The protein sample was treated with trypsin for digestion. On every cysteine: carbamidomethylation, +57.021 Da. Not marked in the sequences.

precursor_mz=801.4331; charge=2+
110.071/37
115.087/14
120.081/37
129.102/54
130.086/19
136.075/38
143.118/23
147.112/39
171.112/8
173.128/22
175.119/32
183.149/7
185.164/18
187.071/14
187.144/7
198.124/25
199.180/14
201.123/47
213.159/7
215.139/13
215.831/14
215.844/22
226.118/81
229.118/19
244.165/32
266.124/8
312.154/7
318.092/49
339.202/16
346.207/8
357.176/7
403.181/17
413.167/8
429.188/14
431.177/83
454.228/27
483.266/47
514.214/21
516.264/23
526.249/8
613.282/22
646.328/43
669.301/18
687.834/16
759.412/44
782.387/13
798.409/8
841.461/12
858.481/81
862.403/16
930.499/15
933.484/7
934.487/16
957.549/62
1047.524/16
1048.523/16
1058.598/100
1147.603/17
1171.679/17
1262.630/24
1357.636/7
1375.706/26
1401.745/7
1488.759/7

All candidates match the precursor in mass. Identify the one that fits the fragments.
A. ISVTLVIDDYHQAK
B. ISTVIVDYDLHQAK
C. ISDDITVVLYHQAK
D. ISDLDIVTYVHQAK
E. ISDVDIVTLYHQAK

The answer is C, ISDDITVVLYHQAK. The b and y ion matches total 7 for A, 6 for B, 13 for C, 7 for D and 8 for E.

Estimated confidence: confident
Ions assigned: y9 (1058.598), b4 (431.177), y7 (858.481), y8 (957.549), y1-H2O (129.102), internal SDD (318.092), b2 (201.123), y4 (483.266), y6 (759.412), y5 (646.328), y1 (147.112), imm. Y (136.075), imm. H (110.071), a2 (173.128), y1-NH3 (130.086), internal DI (229.118), internal VL-CO (185.164), a4 (403.181), y10 (1171.679), internal YHQ (429.188), internal IT (215.139), y7-NH3 (841.461), y3 (346.207), internal HQ (266.124), b4-H2O (413.167), b5-H2O (526.249), internal IT-CO (187.144), internal VL (213.159), y12 (1401.745), y13 (1488.759)